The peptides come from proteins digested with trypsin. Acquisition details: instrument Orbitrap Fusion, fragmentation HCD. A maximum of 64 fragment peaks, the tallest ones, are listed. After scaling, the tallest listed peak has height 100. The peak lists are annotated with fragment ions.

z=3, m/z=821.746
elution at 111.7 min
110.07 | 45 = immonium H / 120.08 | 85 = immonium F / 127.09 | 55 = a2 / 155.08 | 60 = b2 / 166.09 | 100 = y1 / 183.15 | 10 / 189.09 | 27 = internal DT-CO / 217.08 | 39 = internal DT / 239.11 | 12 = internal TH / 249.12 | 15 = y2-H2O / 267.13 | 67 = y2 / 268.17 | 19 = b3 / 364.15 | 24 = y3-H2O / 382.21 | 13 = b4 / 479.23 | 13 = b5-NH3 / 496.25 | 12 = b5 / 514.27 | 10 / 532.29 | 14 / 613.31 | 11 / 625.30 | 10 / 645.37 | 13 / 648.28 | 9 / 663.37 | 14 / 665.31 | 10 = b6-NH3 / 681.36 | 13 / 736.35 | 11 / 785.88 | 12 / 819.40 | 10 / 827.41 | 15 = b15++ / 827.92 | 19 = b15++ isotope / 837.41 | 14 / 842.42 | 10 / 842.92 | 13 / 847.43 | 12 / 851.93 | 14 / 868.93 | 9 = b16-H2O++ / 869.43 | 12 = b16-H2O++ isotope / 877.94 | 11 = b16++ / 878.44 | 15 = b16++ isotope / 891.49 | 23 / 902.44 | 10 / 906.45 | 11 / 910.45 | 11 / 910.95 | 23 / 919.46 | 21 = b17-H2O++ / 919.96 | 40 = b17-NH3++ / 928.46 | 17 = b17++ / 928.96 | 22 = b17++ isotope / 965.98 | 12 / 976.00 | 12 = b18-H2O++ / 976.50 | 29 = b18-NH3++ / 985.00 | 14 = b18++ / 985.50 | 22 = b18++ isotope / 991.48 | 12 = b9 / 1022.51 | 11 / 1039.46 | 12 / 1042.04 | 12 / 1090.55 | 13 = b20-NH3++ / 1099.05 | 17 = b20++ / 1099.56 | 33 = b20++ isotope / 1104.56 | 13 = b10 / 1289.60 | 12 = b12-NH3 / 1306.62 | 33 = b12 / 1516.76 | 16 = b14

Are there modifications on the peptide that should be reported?
The answer is no.

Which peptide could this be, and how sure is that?
GPLNNWATHLSDPLHTTIIDTF - near certain, 99%